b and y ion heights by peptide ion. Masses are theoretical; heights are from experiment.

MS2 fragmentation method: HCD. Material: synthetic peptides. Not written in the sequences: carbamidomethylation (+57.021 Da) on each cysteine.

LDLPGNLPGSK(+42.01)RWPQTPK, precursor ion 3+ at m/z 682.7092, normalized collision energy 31
147.1128[3] (y1)
229.1183[33] (b2)
244.1656[20] (y2)
342.2024[4] (b3)
345.2133[5] (y3)
570.3246[6] (y5)
613.8356[3] (y10^2)
662.3621[69] (y11^2)
718.9041[11] (y12^2)
756.4039[3] (y6)
775.9255[9] (y13^2)
804.4363[31] (y14^2)
852.9626[100] (y15^2)
909.5047[7] (y16^2)
912.5050[2] (y7)
967.0181[4] (y17^2)
1323.7168[23] (y11)

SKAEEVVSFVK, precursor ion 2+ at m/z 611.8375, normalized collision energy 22
147.1128[21] (y1)
216.1343[100] (b2)
246.1812[9] (y2)
287.1714[17] (b3)
393.2496[6] (y3)
416.2140[16] (b4)
480.2816[19] (y4)
489.2505[1] (b9^2)
538.7848[1] (b10^2)
545.2566[10] (b5)
568.3215[15] (y10^2)
579.3501[16] (y5)
644.3250[10] (b6)
678.4185[15] (y6)
743.3934[10] (b7)
807.4611[19] (y7)
830.4254[4] (b8)
936.5037[27] (y8)
977.4938[8] (b9)
1007.5408[99] (y9)
1076.5623[12] (b10)

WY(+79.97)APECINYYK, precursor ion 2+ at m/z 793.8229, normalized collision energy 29
147.1128[6] (y1)
310.1761[15] (y2)
430.1162[75] (b2)
473.2395[7] (y3)
501.1534[44] (b3)
543.7499[14] (y8^2)
579.2684[7] (y9^2)
587.2824[19] (y4)
700.3665[7] (y5)
727.2487[5] (b5)
860.3971[17] (y6)
887.2794[4] (b6)
989.4397[7] (y7)
1086.4924[100] (y8)
1114.4064[4] (b8)
1157.5295[86] (y9)
1277.4697[1] (b9)
1400.5592[22] (y10)

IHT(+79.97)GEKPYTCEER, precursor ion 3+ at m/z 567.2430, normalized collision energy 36
175.1190[12] (y1)
251.1503[52] (b2)
304.1616[19] (y2)
347.6449[1] (y5^2)
422.1917[1] (b7^2)
432.1643[2] (b3)
433.2041[8] (y3)
477.7029[18] (y7^2)
541.7504[14] (y8^2)
593.2348[25] (y4)
618.2283[4] (b5)
634.7824[6] (y10^2)
694.2825[55] (y5)
857.3458[36] (y6)
954.3986[100] (y7)
1082.4935[6] (y8)
1268.5576[3] (y10)

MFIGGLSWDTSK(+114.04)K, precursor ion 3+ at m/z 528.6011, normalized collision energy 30
147.1128[9] (y1)
279.1162[60] (b2)
289.1689[4] (y4^2)
346.6823[3] (y5^2)
389.2507[13] (y2)
392.2002[7] (b3)
439.7220[10] (y6^2)
449.2217[4] (b4)
476.2827[31] (y3)
483.2380[12] (y7^2)
506.2432[12] (b5)
539.7800[8] (y8^2)
568.2908[9] (y9^2)
577.3304[62] (y4)
596.8015[22] (y10^2)
619.3272[10] (b6)
653.3435[29] (y11^2)
692.3574[100] (y5)
706.3593[6] (b7)
726.8777[7] (y12^2)
878.4366[37] (y6)
965.4687[46] (y7)
1007.4655[2] (b9)
1078.5527[6] (y8)
1135.5742[5] (y9)
1192.5957[18] (y10)

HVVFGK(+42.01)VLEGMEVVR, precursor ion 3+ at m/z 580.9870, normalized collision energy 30
175.1190[9] (y1)
237.1346[10] (b2)
274.1874[7] (y2)
336.2030[9] (b3)
355.7029[36] (b6^2)
373.2558[10] (y3)
405.2371[11] (b7^2)
461.7791[2] (b8^2)
466.7471[3] (y8^2)
483.2714[5] (b4)
502.2984[16] (y4)
540.2929[4] (b5)
554.8111[1] (b10^2)
633.3389[11] (y5)
690.3604[100] (y6)
710.3984[77] (b6)
809.4669[72] (b7)
819.4029[80] (y7)
922.5509[6] (b8)
932.4870[53] (y8)
1031.5554[11] (y9)
1108.6150[3] (b10)

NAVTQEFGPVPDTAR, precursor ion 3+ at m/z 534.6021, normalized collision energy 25
175.1190[1] (y1)
186.0873[9] (b2)
280.1454[23] (y5^2)
285.1557[13] (b3)
378.2060[4] (y7^2)
406.7167[3] (y8^2)
462.2307[4] (y4)
514.2620[4] (b5)
559.2834[100] (y5)
643.3046[13] (b6)
658.3519[5] (y6)
744.3781[8] (y14^2)
755.4046[9] (y7)
790.3730[3] (b7)
812.4261[7] (y8)
847.3945[17] (b8)
959.4945[3] (y9)
1043.5156[3] (b10)
1088.5371[4] (y10)

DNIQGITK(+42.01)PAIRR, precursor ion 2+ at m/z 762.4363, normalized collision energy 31
175.1190[13] (y1)
230.0771[25] (b2)
343.1612[8] (b3)
391.7534[2] (y6^2)
442.2773[2] (y7^2)
498.8193[2] (y8^2)
527.3300[2] (y9^2)
528.2413[3] (b5)
591.3593[7] (y10^2)
612.3940[10] (y5)
647.9013[7] (y11^2)
704.9228[100] (y12^2)
883.5472[4] (y7)
1053.6527[8] (y9)
1181.7113[3] (y10)
1349.7535[8] (b12)

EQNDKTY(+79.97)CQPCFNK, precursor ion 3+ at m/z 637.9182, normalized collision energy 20
147.1128[4] (y1)
258.1085[3] (b2)
261.1557[2] (y2)
333.1574[36] (y5^2)
397.1867[3] (y6^2)
477.2020[17] (y7^2)
480.1790[3] (b7^2)
560.1943[8] (b8^2)
568.2548[3] (y4)
598.7169[3] (y8^2)
624.2236[13] (b9^2)
665.3076[100] (y5)
713.2882[7] (y10^2)
770.8016[9] (y11^2)
793.3661[10] (y6)
827.8231[39] (y12^2)
953.3968[11] (y7)

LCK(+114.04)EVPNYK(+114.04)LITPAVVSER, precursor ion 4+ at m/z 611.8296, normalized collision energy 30
175.1190[11] (y1)
245.6346[5] (y4^2)
274.1220[11] (b2)
295.1689[4] (y5^2)
304.1616[5] (y2)
372.6891[3] (b5^2)
379.2138[80] (y7^2)
391.1936[59] (y3)
421.2155[2] (b6^2)
429.7376[11] (y8^2)
478.2369[2] (b7^2)
490.2620[100] (y4)
516.2599[7] (b3)
559.7686[2] (b8^2)
589.3304[75] (y5)
595.6503[3] (b13^3)
645.3025[14] (b4)
660.3675[45] (y6)
663.8906[4] (y11^2)
680.8375[6] (b9^2)
685.3749[2] (b16^3)
737.3796[5] (b10^2)
744.3709[65] (b5)
757.4203[100] (y7)
793.9216[7] (b11^2)
844.4454[17] (b12^2)
850.9702[6] (y14^2)
858.4680[19] (y8)
900.5043[5] (y15^2)
928.4904[9] (b14^2)
955.4666[5] (b7)
971.5520[8] (y9)
1084.6361[5] (y10)
1118.5299[5] (b8)

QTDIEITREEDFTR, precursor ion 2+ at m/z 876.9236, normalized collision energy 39
175.1190[88] (y1)
230.1135[11] (b2)
276.1666[9] (y2)
345.1405[21] (b3)
423.2350[100] (y3)
476.7278[6] (y7^2)
538.2620[15] (y4)
583.7936[13] (y9^2)
648.3149[8] (y10^2)
667.3046[13] (y5)
704.8570[31] (y11^2)
796.3472[13] (y6)
1330.6121[17] (b11)

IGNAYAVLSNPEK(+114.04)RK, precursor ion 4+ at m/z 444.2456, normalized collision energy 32
147.1128[21] (y1)
171.1128[16] (b2)
285.1557[25] (b3)
356.1928[22] (b4)
386.2272[58] (y5^2)
443.2487[28] (y6^2)
486.7647[81] (y7^2)
519.2562[13] (b5)
535.2899[3] (y13^3)
543.3067[100] (y8^2)
545.3518[12] (y3)
590.2933[16] (b6)
592.8409[35] (y9^2)
628.3595[33] (y10^2)
674.3944[8] (y4)
689.3617[6] (b7)
709.8912[4] (y11^2)
745.4097[5] (y12^2)
771.4471[69] (y5)
885.4901[14] (y6)
972.5221[24] (y7)
1085.6062[6] (y8)

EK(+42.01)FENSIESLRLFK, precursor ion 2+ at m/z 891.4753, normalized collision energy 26
147.1128[23] (y1)
294.1812[23] (y2)
300.1554[86] (b2)
407.2653[17] (y3)
447.2238[38] (b3)
563.3664[36] (y4)
576.2664[14] (b4)
603.8457[11] (y10^2)
668.3670[4] (y11^2)
676.4504[16] (y5)
688.3463[5] (b11^2)
741.9012[68] (y12^2)
744.8883[25] (b12^2)
763.4825[66] (y6)
777.3414[17] (b6)
818.4225[15] (b13^2)
826.9540[51] (y13^2)
892.5251[87] (y7)
1005.6091[47] (y8)
1019.4680[5] (b8)
1092.6411[57] (y9)
1206.6841[78] (y10)
1335.7267[69] (y11)
1375.6852[18] (b11)
1482.7952[100] (y12)
1488.7693[15] (b12)
1635.8376[17] (b13)